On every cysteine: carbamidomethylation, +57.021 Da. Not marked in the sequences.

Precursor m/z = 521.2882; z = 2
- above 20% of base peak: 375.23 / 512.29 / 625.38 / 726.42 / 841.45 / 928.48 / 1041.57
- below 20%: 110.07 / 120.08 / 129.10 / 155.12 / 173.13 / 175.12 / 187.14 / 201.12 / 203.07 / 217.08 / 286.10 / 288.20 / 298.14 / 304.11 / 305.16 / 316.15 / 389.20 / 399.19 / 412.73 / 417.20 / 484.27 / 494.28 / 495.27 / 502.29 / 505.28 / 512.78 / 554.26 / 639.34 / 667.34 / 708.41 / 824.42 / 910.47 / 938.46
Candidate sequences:
1. LSDTLHSLR | high
PTMs: none
Elemental formula: C44H76N14O15
Theoretical neutral mass: 1040.5615 Da
Explained intensity: 92%
Cleavages seen: 8 of 8
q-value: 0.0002
Neutral mass: 1040.562 Da
Ion assignments:
| m/z | ion |
|---|---|
| 175.12 | y1 +R |
| 288.20 | y2 +L |
| 375.23 | y3 +S |
| 512.29 | y4 +H |
| 625.38 | y5 +L |
| 726.42 | y6 +T |
| 841.45 | y7 +D |
| 928.48 | y8 +S |
| 201.12 | b2 +LS |
| 316.15 | b3 +D |
| 417.20 | b4 +T |
| 667.34 | b6 +LH |
| 494.28 | y4-H2O |
| 495.27 | y4-NH3 |
| 708.41 | y6-H2O |
| 824.42 | y7-NH3 |
| 910.47 | y8-H2O |
| 298.14 | b3-H2O |
| 399.19 | b4-H2O |
| 173.13 | a2 |
| 389.20 | a4 |
| 639.34 | a6 |
| 1041.57 | precursor |
| 203.07 | internal SD |
| 217.08 | internal DT |
| 286.10 | internal SDT-H2O |
| 304.11 | internal SDT |
| 110.07 | immonium H |

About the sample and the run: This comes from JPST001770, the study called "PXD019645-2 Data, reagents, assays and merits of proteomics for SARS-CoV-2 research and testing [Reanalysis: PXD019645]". Digestion protease: trypsin. Run on Orbitrap Fusion Lumos.